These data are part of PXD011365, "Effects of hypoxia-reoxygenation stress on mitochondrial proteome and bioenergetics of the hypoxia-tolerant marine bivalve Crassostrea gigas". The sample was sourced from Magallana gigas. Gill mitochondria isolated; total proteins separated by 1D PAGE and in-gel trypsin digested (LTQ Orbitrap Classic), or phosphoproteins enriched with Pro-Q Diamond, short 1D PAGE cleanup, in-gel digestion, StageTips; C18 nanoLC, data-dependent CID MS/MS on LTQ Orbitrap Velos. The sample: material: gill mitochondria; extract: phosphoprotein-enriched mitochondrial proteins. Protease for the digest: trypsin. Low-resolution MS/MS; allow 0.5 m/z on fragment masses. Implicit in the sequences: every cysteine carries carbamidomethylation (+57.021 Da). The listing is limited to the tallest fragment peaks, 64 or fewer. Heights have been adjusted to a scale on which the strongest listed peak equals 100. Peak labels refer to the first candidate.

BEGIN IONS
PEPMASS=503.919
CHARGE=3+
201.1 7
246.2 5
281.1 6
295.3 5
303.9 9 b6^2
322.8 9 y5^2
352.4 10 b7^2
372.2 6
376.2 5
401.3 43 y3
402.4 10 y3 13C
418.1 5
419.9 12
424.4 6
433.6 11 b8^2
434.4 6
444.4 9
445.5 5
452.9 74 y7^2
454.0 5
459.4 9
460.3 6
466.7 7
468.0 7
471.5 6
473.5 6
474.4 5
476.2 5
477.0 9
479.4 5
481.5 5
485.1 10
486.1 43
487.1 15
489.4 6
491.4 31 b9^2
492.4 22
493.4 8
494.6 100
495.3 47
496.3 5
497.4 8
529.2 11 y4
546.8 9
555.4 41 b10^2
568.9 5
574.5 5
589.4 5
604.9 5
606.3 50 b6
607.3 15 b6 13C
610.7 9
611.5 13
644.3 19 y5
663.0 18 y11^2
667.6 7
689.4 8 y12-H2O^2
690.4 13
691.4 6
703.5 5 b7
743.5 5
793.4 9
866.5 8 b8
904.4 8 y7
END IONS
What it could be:
- NAGHILPYDQPER 99%
Modifications: none
Explained intensity: 43%
Bonds covered: 6 of 12
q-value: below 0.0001
Order not shown by the fragments: N1-A2, G3-L6, P11-R13